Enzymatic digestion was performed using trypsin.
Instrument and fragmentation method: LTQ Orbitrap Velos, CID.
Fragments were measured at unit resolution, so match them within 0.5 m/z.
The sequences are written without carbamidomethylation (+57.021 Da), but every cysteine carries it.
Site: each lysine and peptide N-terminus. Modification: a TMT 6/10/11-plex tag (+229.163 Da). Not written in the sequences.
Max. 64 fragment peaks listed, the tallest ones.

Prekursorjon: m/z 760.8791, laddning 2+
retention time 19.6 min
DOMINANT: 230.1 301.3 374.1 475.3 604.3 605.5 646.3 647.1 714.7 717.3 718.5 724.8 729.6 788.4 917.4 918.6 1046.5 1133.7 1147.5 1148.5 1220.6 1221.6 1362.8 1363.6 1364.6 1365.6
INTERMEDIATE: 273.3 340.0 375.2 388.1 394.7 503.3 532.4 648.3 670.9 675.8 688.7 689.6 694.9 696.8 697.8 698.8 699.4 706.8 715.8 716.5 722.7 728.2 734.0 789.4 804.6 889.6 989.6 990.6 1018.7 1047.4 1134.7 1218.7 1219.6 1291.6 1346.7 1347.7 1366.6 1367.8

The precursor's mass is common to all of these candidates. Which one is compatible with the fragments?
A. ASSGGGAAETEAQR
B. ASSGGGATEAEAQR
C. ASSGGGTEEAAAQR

Selected: A, ASSGGGAAETEAQR.

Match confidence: very strong
Explained peaks: {"a1": 273.3, "b1": 301.3, "y3": 374.1, "y3 iso1": 375.2, "b2": 388.1, "b3": 475.3, "y4": 503.3, "b4": 532.4, "y5": 604.3, "b6": 646.3, "b7-H2O": 699.4, "b7": 717.3, "b8": 788.4, "b8 iso1": 789.4, "y7": 804.6, "b9": 917.4, "b9 iso1": 918.6, "y10": 989.6, "y10 iso1": 990.6, "b10": 1018.7, "y11": 1046.5, "y11 iso1": 1047.4, "y12": 1133.7, "y12 iso1": 1134.7, "b11": 1147.5, "b11 iso1": 1148.5, "b12": 1218.7, "b12 iso1": 1219.6, "y13": 1220.6, "y13 iso1": 1221.6, "b13": 1346.7, "b13 iso1": 1347.7}